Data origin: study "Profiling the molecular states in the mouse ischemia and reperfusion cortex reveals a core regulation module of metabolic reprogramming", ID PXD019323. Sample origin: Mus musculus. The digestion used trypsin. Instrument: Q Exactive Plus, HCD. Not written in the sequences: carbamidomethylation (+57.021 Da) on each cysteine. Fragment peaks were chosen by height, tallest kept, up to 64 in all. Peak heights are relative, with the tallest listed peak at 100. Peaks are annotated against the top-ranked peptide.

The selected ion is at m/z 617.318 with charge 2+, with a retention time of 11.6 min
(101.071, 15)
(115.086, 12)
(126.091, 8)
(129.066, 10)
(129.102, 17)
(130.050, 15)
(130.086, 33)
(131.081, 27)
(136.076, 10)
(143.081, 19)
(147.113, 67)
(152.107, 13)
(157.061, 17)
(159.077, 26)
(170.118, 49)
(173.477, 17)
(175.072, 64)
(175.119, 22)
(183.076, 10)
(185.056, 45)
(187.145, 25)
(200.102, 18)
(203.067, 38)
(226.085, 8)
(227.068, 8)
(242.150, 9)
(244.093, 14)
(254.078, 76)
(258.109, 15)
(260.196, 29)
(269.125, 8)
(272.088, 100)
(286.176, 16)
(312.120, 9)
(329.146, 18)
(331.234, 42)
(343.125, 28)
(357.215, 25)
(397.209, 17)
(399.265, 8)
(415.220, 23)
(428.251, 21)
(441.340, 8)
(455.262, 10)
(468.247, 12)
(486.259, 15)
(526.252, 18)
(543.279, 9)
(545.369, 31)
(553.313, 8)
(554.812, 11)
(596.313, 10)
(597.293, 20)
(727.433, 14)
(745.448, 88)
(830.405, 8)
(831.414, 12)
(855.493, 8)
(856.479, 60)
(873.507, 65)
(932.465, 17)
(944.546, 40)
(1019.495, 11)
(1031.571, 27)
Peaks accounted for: y(1) +K (147.113), y(2) +I (260.196), y(3) +A (331.234), y(4) +K(hib) (545.369), y(6) +EA (745.448), y(7) +Q (873.507), y(8) +A (944.546), y(9) +S (1031.571), b(2) +DS (203.067), y(1)-H2O (129.102), y(1)-NH3 (130.086), y(6)-H2O (727.433), y(7)-H2O (855.493), y(7)-NH3 (856.479), y(7)-H2O++ (428.251), b(2)-H2O (185.056), b(3)-H2O (272.088), b(4)-H2O (343.125), a(2) (175.072), internal-SA-CO (131.081), internal-SA (159.077), internal-AQ (200.102), internal-QE (258.109), internal-AK(hib) (286.176), internal-AQE (329.146), internal-AK(hib)A (357.215), internal-EAK(hib)-H2O (397.209), internal-EAK(hib) (415.220), internal-EAK(hib)A (486.259), internal-QEAK(hib) (543.279), imm Q (101.071)
Best candidate: DSSAQEAK(hib)AIK [90%]
Modified residues: hydroxyisobutyrylation on K8; Chemical formula: C51H88N14O21; Calculated mass: 1232.6248 Da; Matched intensity: 67%; Backbone bonds with an ion: 8 of 10; Source protein: Capping protein inhibiting regulator of actin like (Cracdl, E9Q3M9); Protein positions: 905-915; Organism: Mus musculus; Residues whose order the peaks leave open: D1-S2, E6-A7